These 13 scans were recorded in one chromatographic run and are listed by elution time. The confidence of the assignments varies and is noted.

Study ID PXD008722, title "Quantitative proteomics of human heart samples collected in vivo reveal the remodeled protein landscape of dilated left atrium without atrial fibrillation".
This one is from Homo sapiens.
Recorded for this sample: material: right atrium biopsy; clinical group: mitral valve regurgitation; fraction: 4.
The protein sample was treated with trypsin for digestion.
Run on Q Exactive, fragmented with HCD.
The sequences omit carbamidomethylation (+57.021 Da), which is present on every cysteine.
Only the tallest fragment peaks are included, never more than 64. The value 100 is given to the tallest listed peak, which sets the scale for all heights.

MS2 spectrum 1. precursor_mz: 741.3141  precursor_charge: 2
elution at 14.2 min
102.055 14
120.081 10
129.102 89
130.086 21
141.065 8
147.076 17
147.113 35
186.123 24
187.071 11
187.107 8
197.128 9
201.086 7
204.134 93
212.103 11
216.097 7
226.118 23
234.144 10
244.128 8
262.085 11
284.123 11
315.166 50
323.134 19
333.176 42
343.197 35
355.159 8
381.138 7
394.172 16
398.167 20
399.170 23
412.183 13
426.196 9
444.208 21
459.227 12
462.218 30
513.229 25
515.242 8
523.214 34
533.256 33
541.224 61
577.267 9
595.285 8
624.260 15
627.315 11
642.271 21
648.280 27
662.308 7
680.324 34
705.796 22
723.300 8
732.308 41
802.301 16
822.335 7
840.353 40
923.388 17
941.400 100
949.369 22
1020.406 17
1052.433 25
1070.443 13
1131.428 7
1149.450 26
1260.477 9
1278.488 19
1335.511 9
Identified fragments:
m/z 147.113: y(1) +K
m/z 204.134: y(2) +G
m/z 333.176: y(3) +E
m/z 462.218: y(4) +E
m/z 533.256: y(5) +A
m/z 680.324: y(6) +F
m/z 840.353: y(7) +C
m/z 941.400: y(8) +T
m/z 1070.443: y(9) +E
m/z 648.280: y(11)^2 +D(-h2o)K
m/z 705.796: y(12)^2 +D
m/z 187.071: b(2) +AD
m/z 412.183: b(4) +D(-h2o)K
m/z 541.224: b(5) +E
m/z 642.271: b(6) +T
m/z 802.301: b(7) +C
m/z 949.369: b(8) +F
m/z 1020.406: b(9) +A
m/z 1149.450: b(10) +E
m/z 1278.488: b(11) +E
m/z 1335.511: b(12) +G
m/z 129.102: y(1)-H2O
m/z 130.086: y(1)-NH3
m/z 186.123: y(2)-H2O
m/z 187.107: y(2)-NH3
m/z 315.166: y(3)-H2O
m/z 444.208: y(4)-H2O
m/z 515.242: y(5)-H2O
m/z 662.308: y(6)-H2O
m/z 822.335: y(7)-H2O
m/z 923.388: y(8)-H2O
m/z 1052.433: y(9)-H2O
m/z 394.172: b(4)-H2O
m/z 523.214: b(5)-H2O
m/z 624.260: b(6)-H2O
m/z 1131.428: b(10)-H2O
m/z 1260.477: b(11)-H2O
m/z 513.229: a(5)
m/z 732.308: prec-H2O^2
m/z 201.086: internal-AE
m/z 226.118: internal-D(-h2o)K
m/z 262.085: internal-TC
m/z 355.159: internal-D(-h2o)KE
m/z 102.055: Imm-E
m/z 120.081: Imm-F
Leading candidate: ADD(-h2o)KETCFAEEGK
Match confidence: 0.90
Source protein: Albumin (ALB, P02768)
Taxon: Homo sapiens
Stretches of unproven order: D3-K4

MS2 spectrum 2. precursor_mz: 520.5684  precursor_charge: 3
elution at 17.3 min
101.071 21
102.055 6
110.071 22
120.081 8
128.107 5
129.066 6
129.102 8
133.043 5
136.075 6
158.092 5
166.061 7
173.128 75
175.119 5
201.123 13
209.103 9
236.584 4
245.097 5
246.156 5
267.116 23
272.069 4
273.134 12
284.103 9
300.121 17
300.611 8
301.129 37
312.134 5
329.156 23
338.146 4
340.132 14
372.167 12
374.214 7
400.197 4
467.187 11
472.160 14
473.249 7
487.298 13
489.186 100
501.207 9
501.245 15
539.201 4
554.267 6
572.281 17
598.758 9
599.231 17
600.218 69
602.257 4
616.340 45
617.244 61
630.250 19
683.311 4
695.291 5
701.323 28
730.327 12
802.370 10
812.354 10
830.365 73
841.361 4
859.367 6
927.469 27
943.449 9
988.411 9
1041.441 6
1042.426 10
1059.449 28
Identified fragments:
m/z 175.119: y(1) +R
m/z 329.156: y(3) +N(-nh3)G
m/z 489.186: y(4) +C
m/z 245.097: y(4)^2
m/z 617.244: y(5) +Q
m/z 730.327: y(6) +I
m/z 859.367: y(7) +E
m/z 988.411: y(8) +E
m/z 1059.449: y(9) +A
m/z 598.758: y(10)^2 +H
m/z 201.123: b(2) +TV
m/z 501.245: b(4) +YH
m/z 572.281: b(5) +A
m/z 701.323: b(6) +E
m/z 830.365: b(7) +E
m/z 943.449: b(8) +I
m/z 158.092: y(1)-NH3
m/z 472.160: y(4)-NH3
m/z 236.584: y(4)-NH3^2
m/z 600.218: y(5)-NH3
m/z 300.611: y(5)-NH3^2
m/z 841.361: y(7)-H2O
m/z 1041.441: y(9)-H2O
m/z 1042.426: y(9)-NH3
m/z 554.267: b(5)-H2O
m/z 683.311: b(6)-H2O
m/z 812.354: b(7)-H2O
m/z 173.128: a(2)
m/z 473.249: a(4)
m/z 802.370: a(7)
m/z 209.103: internal-HA
m/z 273.134: internal-YH-CO
m/z 301.129: internal-YH
m/z 338.146: internal-HAE
m/z 372.167: internal-YHA
m/z 400.197: internal-VYH
m/z 467.187: internal-HAEE
m/z 501.207: internal-YHAE
m/z 101.071: Imm-Q
m/z 102.055: Imm-E
m/z 110.071: Imm-H
m/z 133.043: Imm-C(cam)
m/z 136.075: Imm-Y
Leading candidate: TVYHAEEIQCN(-nh3)GR
Match confidence: 0.75

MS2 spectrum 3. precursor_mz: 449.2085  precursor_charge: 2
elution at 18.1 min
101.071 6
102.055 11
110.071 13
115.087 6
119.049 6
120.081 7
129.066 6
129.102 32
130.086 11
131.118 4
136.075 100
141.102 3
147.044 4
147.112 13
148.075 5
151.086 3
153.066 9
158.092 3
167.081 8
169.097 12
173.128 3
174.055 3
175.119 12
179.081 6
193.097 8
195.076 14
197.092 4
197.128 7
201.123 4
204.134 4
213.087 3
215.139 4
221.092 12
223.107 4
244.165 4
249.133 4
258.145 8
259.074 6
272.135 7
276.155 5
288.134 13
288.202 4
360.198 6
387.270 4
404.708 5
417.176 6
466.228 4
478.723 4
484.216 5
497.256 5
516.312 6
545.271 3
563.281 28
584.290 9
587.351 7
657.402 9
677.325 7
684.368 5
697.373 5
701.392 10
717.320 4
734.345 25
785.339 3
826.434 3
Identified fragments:
m/z 147.112: y(1) +K
m/z 276.155: y(2) +E
m/z 466.228: y(3) +W(kyn)
m/z 563.281: y(4) +P
m/z 677.325: y(5) +N
m/z 734.345: y(6) +G
m/z 221.092: b(2) +YG
m/z 129.102: y(1)-H2O
m/z 130.086: y(1)-NH3
m/z 258.145: y(2)-H2O
m/z 545.271: y(4)-H2O
m/z 717.320: y(6)-NH3
m/z 193.097: a(2)
m/z 288.134: internal-PW(kyn)
m/z 417.176: internal-PW(kyn)E
m/z 102.055: Imm-E
m/z 136.075: Imm-Y
Leading candidate: YGNPW(kyn)EK
Match confidence: 0.90
Stretches of unproven order: none

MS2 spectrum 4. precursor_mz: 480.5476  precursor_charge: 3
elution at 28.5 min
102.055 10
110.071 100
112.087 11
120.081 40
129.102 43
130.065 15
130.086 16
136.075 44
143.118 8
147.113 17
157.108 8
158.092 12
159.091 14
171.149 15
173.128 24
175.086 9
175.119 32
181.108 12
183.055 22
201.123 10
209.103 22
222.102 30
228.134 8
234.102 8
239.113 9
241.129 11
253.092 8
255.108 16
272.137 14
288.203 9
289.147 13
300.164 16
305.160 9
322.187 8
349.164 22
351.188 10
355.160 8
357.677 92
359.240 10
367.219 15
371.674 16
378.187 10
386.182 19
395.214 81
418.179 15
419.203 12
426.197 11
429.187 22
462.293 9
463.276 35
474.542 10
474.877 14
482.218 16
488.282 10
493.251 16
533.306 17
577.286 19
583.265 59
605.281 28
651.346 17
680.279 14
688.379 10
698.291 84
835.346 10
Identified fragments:
m/z 175.119: y(1) +R
m/z 322.187: y(2) +F
m/z 482.218: y(3) +C
m/z 583.265: y(4) +T
m/z 698.291: y(5) +D
m/z 835.346: y(6) +H
m/z 418.179: y(6)^2
m/z 272.137: b(2) +N(deam)R
m/z 419.203: b(3) +F
m/z 605.281: b(4) +W
m/z 371.674: b(5)^2 +H
m/z 429.187: b(6)^2 +D
m/z 157.108: y(1)-H2O
m/z 158.092: y(1)-NH3
m/z 305.160: y(2)-NH3
m/z 680.279: y(5)-H2O
m/z 255.108: b(2)-NH3
m/z 577.286: a(4)
m/z 474.542: prec-H2O^3
m/z 253.092: internal-HD
m/z 110.071: Imm-H
m/z 112.087: Imm-R-NH3
m/z 120.081: Imm-F
m/z 159.091: Imm-W
m/z 474.877: prec-H2O^3 iso1
Leading candidate: N(deam)RFWHDTCFR
Match confidence: 0.99
Source protein: Four and a half LIM domains protein 1 (FHL1, Q13642)
Taxon: Homo sapiens
Stretches of unproven order: N1-R2

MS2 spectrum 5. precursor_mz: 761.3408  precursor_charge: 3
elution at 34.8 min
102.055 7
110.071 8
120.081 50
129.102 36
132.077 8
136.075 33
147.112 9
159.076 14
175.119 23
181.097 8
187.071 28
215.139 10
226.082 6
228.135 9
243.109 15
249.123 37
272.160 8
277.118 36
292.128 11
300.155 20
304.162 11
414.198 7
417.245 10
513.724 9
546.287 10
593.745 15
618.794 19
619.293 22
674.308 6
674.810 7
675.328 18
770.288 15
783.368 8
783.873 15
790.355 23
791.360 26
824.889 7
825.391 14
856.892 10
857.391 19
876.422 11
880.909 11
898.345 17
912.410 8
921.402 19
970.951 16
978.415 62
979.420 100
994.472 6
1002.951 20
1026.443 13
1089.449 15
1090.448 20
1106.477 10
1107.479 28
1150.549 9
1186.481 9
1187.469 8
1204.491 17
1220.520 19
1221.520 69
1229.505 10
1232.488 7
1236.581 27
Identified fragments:
m/z 175.119: y(1) +R
m/z 770.288: y(6)
m/z 898.345: y(7) +Q
m/z 1026.443: y(8) +K
m/z 513.724: y(8)^2
m/z 1236.581: y(10) +PI
m/z 618.794: y(10)^2
m/z 783.368: y(13)^2 +SLE
m/z 856.892: y(14)^2 +M(ox)
m/z 277.118: b(2) +FE
m/z 674.308: y(11)-H2O^2
m/z 674.810: y(11)-NH3^2
m/z 824.889: y(14)-CH4SO^2
m/z 912.410: y(15)-NH3^2
m/z 249.123: a(2)
m/z 102.055: Imm-E
m/z 120.081: Imm-F
m/z 136.075: Imm-Y
m/z 619.293: y(10)^2 iso1
m/z 783.873: y(13)^2 iso1
m/z 825.391: y(14)-CH4SO^2 iso1
m/z 857.391: y(14)^2 iso1
Leading candidate: FEYQM(ox)SLEPIKQTCCSSR isolated at M+2
Match confidence: 0.50
Alternative assignments: FEYQ(deam)M(ox)SLEPIKQTCCSSR isolated at M+1 (confidence 0.40)
The extra dalton could be deamidation or an isotope peak.
Source protein: Integrin alpha-1 (ITGA1, P56199)
Taxon: Homo sapiens

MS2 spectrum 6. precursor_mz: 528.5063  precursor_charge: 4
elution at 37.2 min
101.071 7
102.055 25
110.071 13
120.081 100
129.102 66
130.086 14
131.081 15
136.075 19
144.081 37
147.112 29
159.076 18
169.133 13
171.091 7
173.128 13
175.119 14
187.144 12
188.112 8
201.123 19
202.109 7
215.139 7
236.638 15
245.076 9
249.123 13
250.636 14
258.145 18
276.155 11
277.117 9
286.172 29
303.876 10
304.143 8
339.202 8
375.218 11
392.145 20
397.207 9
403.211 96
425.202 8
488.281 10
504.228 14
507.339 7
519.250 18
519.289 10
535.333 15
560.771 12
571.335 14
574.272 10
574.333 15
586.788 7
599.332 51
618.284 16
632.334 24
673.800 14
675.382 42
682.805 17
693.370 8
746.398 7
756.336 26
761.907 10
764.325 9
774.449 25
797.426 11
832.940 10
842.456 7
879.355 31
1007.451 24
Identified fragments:
m/z 147.112: y(1) +K
m/z 276.155: y(2) +E
m/z 764.325: y(6)
m/z 879.355: y(7) +D
m/z 1007.451: y(8) +K
m/z 504.228: y(8)^2
m/z 560.771: y(9)^2 +I
m/z 618.284: y(10)^2 +D
m/z 682.805: y(11)^2 +E
m/z 756.336: y(12)^2 +F
m/z 304.143: b(2) +M(ox)R
m/z 403.211: b(3) +V
m/z 202.109: b(3)^2
m/z 250.636: b(4)^2 +P
m/z 599.332: b(5) +V
m/z 746.398: b(6) +F
m/z 129.102: y(1)-H2O
m/z 130.086: y(1)-NH3
m/z 258.145: y(2)-H2O
m/z 673.800: y(11)-H2O^2
m/z 535.333: b(5)-CH4SO
m/z 375.218: a(3)
m/z 571.335: a(5)
m/z 245.076: internal-ED
m/z 249.123: internal-FE-CO
m/z 277.117: internal-FE
m/z 392.145: internal-FED
m/z 102.055: Imm-E
m/z 120.081: Imm-F
Leading candidate: M(ox)RVPVFEDIKDETEEEK isolated at M+1
Match confidence: 0.99
Source protein: Nebulette (NEBL, O76041)
Taxon: Homo sapiens
Stretches of unproven order: M1-R2, E12-E15

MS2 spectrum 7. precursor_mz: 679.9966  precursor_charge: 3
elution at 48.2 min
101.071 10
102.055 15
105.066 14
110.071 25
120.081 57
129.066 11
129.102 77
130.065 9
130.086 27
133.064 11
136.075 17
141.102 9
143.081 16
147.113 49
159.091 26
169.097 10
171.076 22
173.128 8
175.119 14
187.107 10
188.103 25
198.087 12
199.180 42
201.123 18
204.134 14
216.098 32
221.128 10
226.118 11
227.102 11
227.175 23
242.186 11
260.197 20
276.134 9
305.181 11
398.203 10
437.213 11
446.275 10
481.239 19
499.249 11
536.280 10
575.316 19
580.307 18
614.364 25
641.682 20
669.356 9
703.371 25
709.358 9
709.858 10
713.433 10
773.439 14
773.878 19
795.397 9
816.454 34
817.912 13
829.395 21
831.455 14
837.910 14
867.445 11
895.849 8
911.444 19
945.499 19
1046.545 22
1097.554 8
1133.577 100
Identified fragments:
m/z 147.113: y(1) +K
m/z 260.197: y(2) +L
m/z 446.275: y(3) +W
m/z 614.364: y(5) +PA
m/z 713.433: y(6) +V
m/z 709.358: y(13)^2
m/z 773.878: y(14)^2 +E
m/z 837.910: y(15)^2 +Q
m/z 911.444: y(16)^2 +F
m/z 216.098: b(2) +NT
m/z 129.102: y(1)-H2O
m/z 130.086: y(1)-NH3
m/z 242.186: y(2)-H2O
m/z 829.395: y(15)-NH3^2
m/z 198.087: b(2)-H2O
m/z 188.103: a(2)
m/z 101.071: Imm-Q
m/z 102.055: Imm-E
m/z 120.081: Imm-F
m/z 159.091: Imm-W
m/z 709.858: y(13)^2 iso1
Leading candidate: NTFQEEGSGMKDVPAWLK isolated at M+1
Match confidence: 0.99
Source protein: Protein Smaug homolog 1 (SAMD4A, Q9UPU9)
Taxon: Homo sapiens
Stretches of unproven order: N1-T2, E6-D12, P14-A15

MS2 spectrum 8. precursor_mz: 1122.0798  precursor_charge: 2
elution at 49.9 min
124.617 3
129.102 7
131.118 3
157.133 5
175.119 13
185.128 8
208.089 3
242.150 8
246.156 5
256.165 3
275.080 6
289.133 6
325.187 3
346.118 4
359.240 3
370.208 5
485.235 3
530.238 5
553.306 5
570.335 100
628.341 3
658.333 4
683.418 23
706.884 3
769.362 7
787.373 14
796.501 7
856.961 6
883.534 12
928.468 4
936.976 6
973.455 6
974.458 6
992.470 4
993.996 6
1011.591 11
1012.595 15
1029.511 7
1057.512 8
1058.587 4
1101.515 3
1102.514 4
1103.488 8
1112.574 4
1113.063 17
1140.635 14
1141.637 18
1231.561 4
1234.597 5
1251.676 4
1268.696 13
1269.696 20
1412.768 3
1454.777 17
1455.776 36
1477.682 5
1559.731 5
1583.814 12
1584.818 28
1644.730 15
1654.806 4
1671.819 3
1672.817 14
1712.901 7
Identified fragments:
m/z 175.119: y(1) +R
m/z 246.156: y(2) +A
m/z 359.240: y(3) +L
m/z 570.335: y(5) +PN
m/z 683.418: y(6) +I
m/z 796.501: y(7) +I
m/z 883.534: y(8) +S
m/z 1011.591: y(9) +Q
m/z 1140.635: y(10) +E
m/z 1268.696: y(11) +Q
m/z 1454.777: y(12) +W
m/z 1583.814: y(13) +E
m/z 185.128: b(2) +AL
m/z 256.165: b(3) +A
m/z 370.208: b(4) +N
m/z 530.238: b(5) +C
m/z 658.333: b(6) +K
m/z 787.373: b(7) +E
m/z 973.455: b(8) +W
m/z 1101.515: b(9) +Q
m/z 1671.819: b(14)
m/z 553.306: y(5)-NH3
m/z 1251.676: y(11)-NH3
m/z 769.362: b(7)-H2O
m/z 157.133: a(2)
m/z 275.080: internal-NC
m/z 289.133: internal-CK
m/z 325.187: internal-IPN
m/z 346.118: internal-ANC
m/z 974.458: b(8) iso1
m/z 1012.595: y(9) iso1
m/z 1102.514: b(9) iso1
m/z 1141.637: y(10) iso1
m/z 1269.696: y(11) iso1
m/z 1455.776: y(12) iso1
m/z 1584.818: y(13) iso1
m/z 1672.817: b(14) iso1
Leading candidate: ALANCKEWQEQSIIPNLAR isolated at M+2
Match confidence: 0.80
Alternative assignments: ALANCKEWQ(deam)EQSIIPNLAR isolated at M+1 (confidence 0.20)
The extra dalton could be deamidation or an isotope peak.
Source protein: Protein NipSnap homolog 3B (NIPSNAP3B, Q9BS92)
Taxon: Homo sapiens

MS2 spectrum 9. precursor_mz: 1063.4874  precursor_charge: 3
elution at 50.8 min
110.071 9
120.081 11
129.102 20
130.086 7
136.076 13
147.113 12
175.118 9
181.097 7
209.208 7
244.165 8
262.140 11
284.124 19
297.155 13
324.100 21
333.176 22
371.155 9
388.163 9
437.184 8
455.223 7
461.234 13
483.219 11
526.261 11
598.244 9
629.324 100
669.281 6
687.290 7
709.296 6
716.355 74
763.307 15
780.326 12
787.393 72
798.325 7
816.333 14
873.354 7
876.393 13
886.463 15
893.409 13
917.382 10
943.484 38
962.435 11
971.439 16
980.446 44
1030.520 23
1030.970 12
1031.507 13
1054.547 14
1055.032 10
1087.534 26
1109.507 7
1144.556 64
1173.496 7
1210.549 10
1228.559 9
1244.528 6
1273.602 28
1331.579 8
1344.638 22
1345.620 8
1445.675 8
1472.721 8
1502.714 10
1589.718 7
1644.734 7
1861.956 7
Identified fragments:
m/z 147.113: y(1) +K
m/z 262.140: y(2) +D
m/z 333.176: y(3) +A
m/z 461.234: y(4) +Q
m/z 629.324: y(6) +PA
m/z 716.355: y(7) +S
m/z 787.393: y(8) +A
m/z 886.463: y(9) +V
m/z 943.484: y(10) +G
m/z 1030.520: y(11) +S
m/z 1087.534: y(12) +G
m/z 1144.556: y(13) +G
m/z 1273.602: y(14) +E
m/z 1344.638: y(15) +A
m/z 1445.675: y(16) +T
m/z 1502.714: y(17) +G
m/z 1030.970: y(23)^2
m/z 324.100: b(2) +YC
m/z 437.184: b(3) +I
m/z 709.296: b(6) +NSA
m/z 780.326: b(7) +A
m/z 893.409: b(8) +L
m/z 980.446: b(9) +S
m/z 1228.559: b(11) +FT
m/z 129.102: y(1)-H2O
m/z 130.086: y(1)-NH3
m/z 971.439: y(22)-H2O^2
m/z 763.307: b(7)-NH3
m/z 876.393: b(8)-NH3
m/z 962.435: b(9)-H2O
m/z 1109.507: b(10)-H2O
m/z 1210.549: b(11)-H2O
m/z 284.124: internal-PAD
m/z 297.155: internal-PAQ
m/z 371.155: internal-PADS
m/z 388.163: internal-CIN
m/z 483.219: internal-PAQAD
m/z 120.081: Imm-F
m/z 136.076: Imm-Y
Leading candidate: YCINSAALSFTPADSSGTAEGGSGVASPAQADK isolated at M+1
Match confidence: 0.99
Source protein: Methionine-R-sulfoxide reductase B3 (MSRB3, Q8IXL7)
Taxon: Homo sapiens
Stretches of unproven order: Y1-C2, N4-A6, P12-S16, P28-A29

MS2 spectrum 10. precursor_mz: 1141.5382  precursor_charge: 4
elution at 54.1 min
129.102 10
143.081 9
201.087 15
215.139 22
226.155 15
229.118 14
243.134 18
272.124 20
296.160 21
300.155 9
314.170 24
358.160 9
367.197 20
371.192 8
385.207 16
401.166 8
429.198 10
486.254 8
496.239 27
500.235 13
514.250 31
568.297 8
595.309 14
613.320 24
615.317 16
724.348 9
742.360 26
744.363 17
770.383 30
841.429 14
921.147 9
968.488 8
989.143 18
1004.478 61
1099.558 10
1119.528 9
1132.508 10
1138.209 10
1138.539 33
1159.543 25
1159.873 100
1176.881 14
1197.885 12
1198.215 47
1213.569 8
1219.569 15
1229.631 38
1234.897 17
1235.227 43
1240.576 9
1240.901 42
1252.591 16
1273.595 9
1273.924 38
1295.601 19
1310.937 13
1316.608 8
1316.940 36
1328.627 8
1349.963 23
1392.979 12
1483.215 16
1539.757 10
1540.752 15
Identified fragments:
m/z 744.363: y(7)
m/z 1004.478: y(9) +PY
m/z 1229.631: y(11) +PK
m/z 615.317: y(11)^2
m/z 1539.757: y(13) +YF
m/z 770.383: y(13)^2
m/z 1159.543: y(30)^3
m/z 1197.885: y(31)^3 +D
m/z 1240.576: y(32)^3 +Q
m/z 1273.595: y(33)^3 +V
m/z 1316.608: y(34)^3 +E
m/z 243.134: b(2) +EL
m/z 314.170: b(3) +A
m/z 385.207: b(4) +A
m/z 514.250: b(5) +E
m/z 613.320: b(6) +V
m/z 742.360: b(7) +E
m/z 841.429: b(8) +V
m/z 296.160: b(3)-H2O
m/z 367.197: b(4)-H2O
m/z 496.239: b(5)-H2O
m/z 595.309: b(6)-H2O
m/z 724.348: b(7)-H2O
m/z 215.139: a(2)
m/z 486.254: a(5)
m/z 272.124: internal-AAE
m/z 300.155: internal-AEV
m/z 358.160: internal-EVE
m/z 371.192: internal-AAEV
m/z 429.198: internal-AEVE
m/z 1159.873: y(30)^3 iso1
m/z 1198.215: y(31)^3 iso1
m/z 1240.901: y(32)^3 iso1
m/z 1273.924: y(33)^3 iso1
m/z 1316.940: y(34)^3 iso1
m/z 1540.752: y(13) iso1
Leading candidate: ELAAEVEVQDGPNEDGEM(ox)FMRPGKLFDYFPKPYPNSEAAR isolated at M+3
Match confidence: 0.30
Alternative assignments: ELAAEVEVQDGPNEDGEMFM(ox)RPGKLFDYFPKPYPNSEAAR isolated at M+3 (confidence 0.30); ELAAEVEVQDGPNEDGEMFMRP(ox)GKLFDYFPKPYPNSEAAR isolated at M+3 (confidence 0.20)
The fragments leave the site open.
Source protein: Cytochrome c1, heme protein, mitochondrial (CYC1, P08574)
Taxon: Homo sapiens

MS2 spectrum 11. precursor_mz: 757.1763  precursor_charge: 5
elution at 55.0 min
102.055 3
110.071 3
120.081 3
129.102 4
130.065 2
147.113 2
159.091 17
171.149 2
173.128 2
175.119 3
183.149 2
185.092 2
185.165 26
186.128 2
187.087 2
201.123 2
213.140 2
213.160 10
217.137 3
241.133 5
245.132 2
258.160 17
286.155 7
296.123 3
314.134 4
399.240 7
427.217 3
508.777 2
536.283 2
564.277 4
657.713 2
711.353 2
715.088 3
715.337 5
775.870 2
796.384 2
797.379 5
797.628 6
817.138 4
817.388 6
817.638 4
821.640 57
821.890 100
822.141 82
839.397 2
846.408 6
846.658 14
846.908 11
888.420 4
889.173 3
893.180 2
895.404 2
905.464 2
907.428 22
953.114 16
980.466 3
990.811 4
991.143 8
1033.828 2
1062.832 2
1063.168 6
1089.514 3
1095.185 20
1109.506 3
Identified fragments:
m/z 175.119: y(1) +R
m/z 508.777: y(9)^2
m/z 895.404: y(16)^2
m/z 796.384: y(22)^3
m/z 839.397: y(23)^3 +E
m/z 888.420: y(24)^3 +F
m/z 907.428: y(25)^3 +G
m/z 953.114: y(26)^3 +H
m/z 990.811: y(27)^3 +L
m/z 1033.828: y(28)^3 +E
m/z 1062.832: y(29)^3 +S
m/z 1095.185: y(30)^3 +P
m/z 213.160: b(2) +LV
m/z 399.240: b(3) +W
m/z 821.890: y(15)-H2O^2
m/z 185.165: a(2)
m/z 185.092: internal-PS
m/z 258.160: internal-VW-CO
m/z 286.155: internal-VW
m/z 296.123: internal-PSE-H2O
m/z 314.134: internal-PSE
m/z 427.217: internal-PSEL
m/z 564.277: internal-PSELH
m/z 102.055: Imm-E
m/z 110.071: Imm-H
m/z 120.081: Imm-F
m/z 159.091: Imm-W
m/z 991.143: y(27)^3 iso1
m/z 1063.168: y(29)^3 iso1
Leading candidate: LVWVPSELHGFEAAALRDEGEEEAEVELAESGRR isolated at M+1
Match confidence: 0.90
Source protein: Myosin-14 (MYH14, Q7Z406)
Taxon: Homo sapiens
Stretches of unproven order: L1-V2, A13-D18, E19-E25, V26-R33

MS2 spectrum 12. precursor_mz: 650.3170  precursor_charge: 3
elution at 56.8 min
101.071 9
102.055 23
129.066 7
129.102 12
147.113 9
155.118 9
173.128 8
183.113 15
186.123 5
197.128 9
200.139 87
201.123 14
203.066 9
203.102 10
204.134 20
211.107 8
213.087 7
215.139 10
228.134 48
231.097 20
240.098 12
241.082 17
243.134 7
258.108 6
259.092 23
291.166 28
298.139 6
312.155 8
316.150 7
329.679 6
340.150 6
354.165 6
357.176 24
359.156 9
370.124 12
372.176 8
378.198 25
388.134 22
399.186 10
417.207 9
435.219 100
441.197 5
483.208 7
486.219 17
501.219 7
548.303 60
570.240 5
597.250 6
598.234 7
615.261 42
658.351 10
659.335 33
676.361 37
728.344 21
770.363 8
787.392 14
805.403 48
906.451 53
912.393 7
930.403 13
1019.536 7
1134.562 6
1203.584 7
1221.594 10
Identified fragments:
m/z 147.113: y(1) +K
m/z 204.134: y(2) +G
m/z 291.166: y(3) +S
m/z 378.198: y(4) +S
m/z 435.219: y(5) +G
m/z 548.303: y(6) +L
m/z 676.361: y(7) +Q
m/z 805.403: y(8) +E
m/z 906.451: y(9) +T
m/z 1019.536: y(10) +L
m/z 1134.562: y(11) +D
m/z 1221.594: y(12) +S
m/z 228.134: b(2) +NL
m/z 357.176: b(3) +Q(deam)
m/z 486.219: b(4) +E
m/z 615.261: b(5) +E
m/z 728.344: b(6) +I
m/z 930.403: b(8) +SD
m/z 129.102: y(1)-H2O
m/z 186.123: y(2)-H2O
m/z 417.207: y(5)-H2O
m/z 658.351: y(7)-H2O
m/z 659.335: y(7)-NH3
m/z 329.679: y(7)-H2O^2
m/z 787.392: y(8)-H2O
m/z 1203.584: y(12)-H2O
m/z 211.107: b(2)-NH3
m/z 340.150: b(3)-NH3
m/z 597.250: b(5)-H2O
m/z 598.234: b(5)-NH3
m/z 912.393: b(8)-H2O
m/z 200.139: a(2)
m/z 173.128: internal-IS-CO
m/z 183.113: internal-IS-H2O
m/z 197.128: internal-LT-H2O
m/z 201.123: internal-IS
m/z 203.066: internal-SD
m/z 203.102: internal-TE-CO
m/z 213.087: internal-TE-H2O
m/z 215.139: internal-LT
m/z 231.097: internal-TE
m/z 240.098: internal-EQ-H2O
m/z 241.082: internal-Q(deam)E-H2O
m/z 243.134: internal-LQ(deam)
m/z 258.108: internal-EQ
m/z 259.092: internal-Q(deam)E
m/z 298.139: internal-ISD-H2O
m/z 316.150: internal-ISD
m/z 354.165: internal-LQ(deam)E-H2O
m/z 359.156: internal-TEQ
m/z 370.124: internal-Q(deam)EE-H2O
m/z 372.176: internal-LQ(deam)E
m/z 388.134: internal-Q(deam)EE
m/z 501.219: internal-LQ(deam)EE
m/z 101.071: Imm-Q
m/z 102.055: Imm-E
Leading candidate: NLQ(deam)EEISDLTEQLGSSGK
Match confidence: 0.95
Source protein: Myosin-7 (MYH7, P12883)
Taxon: Homo sapiens
Stretches of unproven order: N1-L2

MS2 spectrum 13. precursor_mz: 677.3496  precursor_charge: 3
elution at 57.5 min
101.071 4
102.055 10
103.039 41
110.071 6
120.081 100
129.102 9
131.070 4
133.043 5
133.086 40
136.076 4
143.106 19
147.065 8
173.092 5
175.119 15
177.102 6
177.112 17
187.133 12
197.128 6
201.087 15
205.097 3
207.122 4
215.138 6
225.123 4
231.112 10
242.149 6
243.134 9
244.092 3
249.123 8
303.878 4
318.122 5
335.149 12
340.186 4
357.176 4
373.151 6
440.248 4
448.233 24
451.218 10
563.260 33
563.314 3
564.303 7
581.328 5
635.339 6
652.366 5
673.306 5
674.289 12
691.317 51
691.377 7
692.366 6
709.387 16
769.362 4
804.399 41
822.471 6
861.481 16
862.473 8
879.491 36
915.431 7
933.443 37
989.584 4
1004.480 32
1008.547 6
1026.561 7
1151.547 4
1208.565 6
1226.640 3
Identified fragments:
m/z 175.119: y(1) +R
m/z 335.149: y(2) +C
m/z 448.233: y(3) +L
m/z 563.260: y(4) +D
m/z 691.317: y(5) +Q
m/z 804.399: y(6) +L
m/z 933.443: y(7) +E
m/z 1004.480: y(8) +A
m/z 1151.547: y(9) +F
m/z 1208.565: y(10) +G
m/z 581.328: b(5)
m/z 652.366: b(6) +A
m/z 709.387: b(7) +G
m/z 822.471: b(8) +L
m/z 879.491: b(9) +G
m/z 1026.561: b(10) +F
m/z 1226.640: b(12) +AE
m/z 318.122: y(2)-NH3
m/z 673.306: y(5)-H2O
m/z 674.289: y(5)-NH3
m/z 915.431: y(7)-H2O
m/z 451.218: b(4)-NH3
m/z 563.314: b(5)-H2O
m/z 564.303: b(5)-NH3
m/z 635.339: b(6)-NH3
m/z 691.377: b(7)-H2O
m/z 692.366: b(7)-NH3
m/z 861.481: b(9)-H2O
m/z 862.473: b(9)-NH3
m/z 1008.547: b(10)-H2O
m/z 101.071: a(1)
m/z 173.092: internal-AE-CO
m/z 177.102: internal-GF-CO
m/z 201.087: internal-AE
m/z 205.097: internal-GF
m/z 215.138: internal-LE-CO
m/z 225.123: internal-LE-H2O
m/z 242.149: internal-LQ
m/z 243.134: internal-LE
m/z 244.092: internal-QD
m/z 340.186: internal-PLE
m/z 357.176: internal-LQD
m/z 102.055: Imm-E
m/z 120.081: Imm-F
m/z 133.043: Imm-C(cam)
Leading candidate: QPLELAGLGFAELQDLCR
Match confidence: 0.98
Source protein: Troponin I, cardiac muscle (TNNI3, P19429)
Taxon: Homo sapiens
Stretches of unproven order: Q1-L5